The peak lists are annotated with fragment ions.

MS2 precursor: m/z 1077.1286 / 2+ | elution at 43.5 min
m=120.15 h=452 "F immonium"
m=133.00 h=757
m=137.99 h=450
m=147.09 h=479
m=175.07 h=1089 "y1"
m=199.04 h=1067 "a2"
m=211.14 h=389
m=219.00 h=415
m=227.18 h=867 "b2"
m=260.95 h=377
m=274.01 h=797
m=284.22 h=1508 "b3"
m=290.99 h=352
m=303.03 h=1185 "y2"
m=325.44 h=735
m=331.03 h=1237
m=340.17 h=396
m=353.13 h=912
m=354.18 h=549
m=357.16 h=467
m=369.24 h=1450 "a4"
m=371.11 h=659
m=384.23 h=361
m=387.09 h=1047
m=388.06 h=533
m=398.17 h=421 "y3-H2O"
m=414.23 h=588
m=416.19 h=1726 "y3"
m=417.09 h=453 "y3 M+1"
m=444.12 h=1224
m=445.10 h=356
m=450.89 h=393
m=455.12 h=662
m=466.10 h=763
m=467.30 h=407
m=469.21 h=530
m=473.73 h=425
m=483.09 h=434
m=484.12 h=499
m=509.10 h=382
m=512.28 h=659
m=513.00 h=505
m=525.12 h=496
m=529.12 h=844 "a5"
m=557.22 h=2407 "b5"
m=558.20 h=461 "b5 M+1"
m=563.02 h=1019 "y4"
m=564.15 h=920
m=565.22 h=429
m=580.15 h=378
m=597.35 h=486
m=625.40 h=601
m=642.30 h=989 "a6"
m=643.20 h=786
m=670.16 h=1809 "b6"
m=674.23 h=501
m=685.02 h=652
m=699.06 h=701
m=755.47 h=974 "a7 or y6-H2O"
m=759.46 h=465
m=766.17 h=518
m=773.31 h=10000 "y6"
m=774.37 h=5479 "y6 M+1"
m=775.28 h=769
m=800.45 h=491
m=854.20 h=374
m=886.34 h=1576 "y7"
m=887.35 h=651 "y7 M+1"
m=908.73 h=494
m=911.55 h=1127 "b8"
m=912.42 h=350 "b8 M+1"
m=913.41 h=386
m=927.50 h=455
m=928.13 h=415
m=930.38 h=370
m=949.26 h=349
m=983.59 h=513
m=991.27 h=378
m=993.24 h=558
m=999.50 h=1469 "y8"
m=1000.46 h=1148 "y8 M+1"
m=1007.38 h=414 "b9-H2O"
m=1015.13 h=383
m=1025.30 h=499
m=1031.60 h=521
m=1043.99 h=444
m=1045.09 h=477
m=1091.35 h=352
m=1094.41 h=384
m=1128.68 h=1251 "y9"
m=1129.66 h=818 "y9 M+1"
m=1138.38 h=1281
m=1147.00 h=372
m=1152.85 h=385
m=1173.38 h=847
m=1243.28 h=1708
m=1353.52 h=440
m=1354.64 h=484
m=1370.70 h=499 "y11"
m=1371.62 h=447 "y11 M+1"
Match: LIGLC[Carbamidomethyl]LLQNELLPLFLQR - confident, 99%
Mods: carbamidomethylation on C5
Formula: C100H169N25O25S
Calculated mass: 2152.2442 Da
Bonds covered: 14 of 17
Protein match: E3 ubiquitin-protein ligase hyd (hyd, P51592)
Neutral mass: 2152.243 Da

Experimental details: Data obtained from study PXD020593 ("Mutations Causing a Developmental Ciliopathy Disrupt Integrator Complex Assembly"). The study's record names Drosophila melanogaster and Homo sapiens. Sample conditions: strain: S2. Digestion was done with trypsin. The measurements were made on Orbitrap Fusion. Expect fragment mass errors of up to 0.5 m/z.